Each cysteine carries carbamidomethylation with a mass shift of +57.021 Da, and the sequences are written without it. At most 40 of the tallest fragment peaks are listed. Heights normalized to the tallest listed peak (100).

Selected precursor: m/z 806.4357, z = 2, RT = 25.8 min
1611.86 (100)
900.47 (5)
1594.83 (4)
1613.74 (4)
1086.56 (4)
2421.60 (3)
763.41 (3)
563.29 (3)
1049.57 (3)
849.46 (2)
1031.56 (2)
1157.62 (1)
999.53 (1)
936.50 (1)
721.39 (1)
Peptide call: LGGNLASVHSLPQYR (99%)
Elemental formula: C71H114N22O21
Matched intensity: 91%
Bond coverage: 8 of 14
Precursor neutral mass: 1610.857 Da
Residues whose order the peaks leave open: L1-G2, G3-L5, P12-R15
Ions assigned:
* 563.29 = y4
* 763.41 = y6 +SL
* 900.47 = y7 +H
* 999.53 = y8 +V
* 1086.56 = y9 +S
* 1157.62 = y10 +A
* 721.39 = y13^2 +GNL
* 849.46 = b9
* 936.50 = b10 +S
* 1049.57 = b11 +L
* 1031.56 = b11-H2O
* 1611.86 = prec

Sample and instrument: Sample details: organism: Oncorhynchus mykiss. Proteolytic enzyme: trypsin. Source instrument: timsTOF Pro.